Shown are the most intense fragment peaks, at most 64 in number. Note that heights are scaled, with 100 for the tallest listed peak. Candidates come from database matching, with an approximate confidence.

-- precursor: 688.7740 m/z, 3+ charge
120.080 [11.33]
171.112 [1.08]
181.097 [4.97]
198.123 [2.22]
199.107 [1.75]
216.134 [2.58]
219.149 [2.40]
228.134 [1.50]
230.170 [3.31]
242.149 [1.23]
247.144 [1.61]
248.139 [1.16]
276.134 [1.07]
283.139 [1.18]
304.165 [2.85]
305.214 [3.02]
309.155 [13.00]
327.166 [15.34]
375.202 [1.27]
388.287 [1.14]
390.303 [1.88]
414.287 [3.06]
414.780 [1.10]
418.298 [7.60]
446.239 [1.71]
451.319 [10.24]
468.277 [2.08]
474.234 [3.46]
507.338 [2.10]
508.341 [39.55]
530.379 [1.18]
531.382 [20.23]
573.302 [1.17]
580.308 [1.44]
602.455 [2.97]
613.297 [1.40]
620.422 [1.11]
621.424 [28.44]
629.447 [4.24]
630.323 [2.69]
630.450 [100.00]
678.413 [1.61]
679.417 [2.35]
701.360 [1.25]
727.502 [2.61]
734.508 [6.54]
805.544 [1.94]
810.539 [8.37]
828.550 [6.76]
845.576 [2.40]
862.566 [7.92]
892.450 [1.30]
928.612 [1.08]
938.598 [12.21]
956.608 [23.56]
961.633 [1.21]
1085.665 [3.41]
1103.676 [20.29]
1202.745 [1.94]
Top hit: (tmtpro)-ILVPTQFVGAIIGK(tmtpro), probability 0.90; or (tmtpro)-LLVPTQFVGAIIGK(tmtpro), probability 0.05
I/L variants: identical fragment masses.
Modifications: a TMTpro tag on the N-terminus and a TMTpro tag on K14
Molecular formula: C86[13C]14H168N18[15N]4O23
Mass error: -0.1 ppm
Intensity explained: 91%
Measured neutral mass: 2063.300 Da
Order not fixed by the main ion series: none
Ions assigned, taking the likeliest candidate:
- 120.080: immonium F
- 171.112: int IG
- 181.097: int PT-H2O
- 199.107: int PT
- 219.149: int FV-CO
- 228.134: int VGA
- 242.149: int GAI
- 247.144: int FV
- 248.139: int QF-CO
- 276.134: int QF
- 304.165: int FVG
- 305.214: cleaved tag
- 309.155: int PTQ-H2O
- 327.166: int PTQ
- 375.202: int QFV
- 390.303: a1
- 418.298: b1
- 451.319: y1
- 474.234: int PTQF
- 508.341: y2
- 531.382: b2
- 573.302: int PTQFV
- 602.455: a3
- 621.424: y3
- 630.323: int PTQFVG
- 630.450: b3
- 727.502: b4
- 734.508: y4
- 805.544: y5
- 810.539: b5-H2O
- 828.550: b5
- 862.566: y6
- 928.612: a6
- 938.598: b6-H2O
- 956.608: b6
- 961.633: y7
- 1085.665: b7-H2O
- 1103.676: b7
- 1202.745: b8

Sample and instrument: The sample analysed here came from Mus musculus. Experimental condition: material: chondrocytes; extract: total protein (unenriched); fraction: 09. Enzymatic digestion was performed using trypsin. Instrument used: Orbitrap Fusion Lumos.